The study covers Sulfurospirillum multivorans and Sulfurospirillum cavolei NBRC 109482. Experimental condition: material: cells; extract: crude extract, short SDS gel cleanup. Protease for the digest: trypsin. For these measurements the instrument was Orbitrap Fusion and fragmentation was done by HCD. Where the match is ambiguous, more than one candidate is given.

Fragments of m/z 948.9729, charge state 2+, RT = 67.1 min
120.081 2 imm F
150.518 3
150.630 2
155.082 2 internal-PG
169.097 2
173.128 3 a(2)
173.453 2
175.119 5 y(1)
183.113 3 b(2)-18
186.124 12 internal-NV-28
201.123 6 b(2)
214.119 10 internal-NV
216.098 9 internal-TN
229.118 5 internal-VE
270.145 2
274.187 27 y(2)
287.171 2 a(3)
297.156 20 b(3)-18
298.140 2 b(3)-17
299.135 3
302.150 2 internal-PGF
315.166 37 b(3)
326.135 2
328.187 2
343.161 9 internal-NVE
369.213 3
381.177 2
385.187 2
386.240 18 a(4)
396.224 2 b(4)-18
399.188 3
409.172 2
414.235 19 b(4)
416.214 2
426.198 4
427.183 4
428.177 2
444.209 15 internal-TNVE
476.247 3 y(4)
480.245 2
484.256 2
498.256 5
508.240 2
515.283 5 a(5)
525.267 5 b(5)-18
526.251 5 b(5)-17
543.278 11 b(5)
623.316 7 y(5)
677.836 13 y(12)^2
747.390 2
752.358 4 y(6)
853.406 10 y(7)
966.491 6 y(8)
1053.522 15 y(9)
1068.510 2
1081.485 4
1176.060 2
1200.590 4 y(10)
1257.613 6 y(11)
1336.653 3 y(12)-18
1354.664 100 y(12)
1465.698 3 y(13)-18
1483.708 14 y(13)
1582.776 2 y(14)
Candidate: VTNVEPGFSLTEFSDVR
Probability correct: 99%
Theoretical neutral mass: 1895.9265 Da; Mass error: +2.5 ppm; Matched intensity: 87%; Species: Sulfurospirillum multivorans; Precursor neutral mass: 1895.931 Da; Residues the ladder does not order: V1-T2, S14-D15